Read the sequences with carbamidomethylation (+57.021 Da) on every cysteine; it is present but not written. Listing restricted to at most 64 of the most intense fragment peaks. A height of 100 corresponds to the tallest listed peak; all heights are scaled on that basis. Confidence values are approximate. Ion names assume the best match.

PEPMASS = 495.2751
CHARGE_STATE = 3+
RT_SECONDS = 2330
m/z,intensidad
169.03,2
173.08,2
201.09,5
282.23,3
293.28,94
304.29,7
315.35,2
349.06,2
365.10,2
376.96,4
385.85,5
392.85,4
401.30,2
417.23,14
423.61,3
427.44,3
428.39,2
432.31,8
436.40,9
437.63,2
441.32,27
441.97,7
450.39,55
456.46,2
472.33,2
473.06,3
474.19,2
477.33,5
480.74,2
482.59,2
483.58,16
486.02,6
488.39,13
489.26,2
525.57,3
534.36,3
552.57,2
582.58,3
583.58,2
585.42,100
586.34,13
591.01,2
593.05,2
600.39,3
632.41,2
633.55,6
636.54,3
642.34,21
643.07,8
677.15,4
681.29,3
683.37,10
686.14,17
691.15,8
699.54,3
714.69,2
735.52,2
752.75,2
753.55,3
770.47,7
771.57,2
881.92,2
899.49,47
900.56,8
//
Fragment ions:
  201.09 b2
  282.23 b3-H2O
  293.28 y5^2
  304.29 y2
  385.85 b8^2
  417.23 y3
  441.32 b9-H2O^2
  450.39 b9^2
  488.39 y4
  489.26 y4 isotope
  534.36 b11^2
  585.42 y5
  586.34 y5 isotope
  591.01 b12^2
  593.05 y11^2
  642.34 y12^2
  683.37 b7
  686.14 y13^2
  770.47 b8
  771.57 b8 isotope
  899.49 b9
  900.56 b9 isotope
Ranked matches:
* ISVKPSASEPAIER (near certain, 99%)
Modified residues: none | Calculated monoisotopic mass: 1482.8042 Da | Precursor error: -0.5 ppm | Termini: one end was not made by the enzyme

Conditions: Organism of origin: Oncorhynchus mykiss. The sample: material: egg; extract: 1% SDS lysate, in-gel trypsin digest. For digestion, trypsin was used. Spectra were acquired by CID fragmentation; the instrument was LTQ Orbitrap Elite. Fragments were measured at unit resolution, so match them within 0.5 m/z.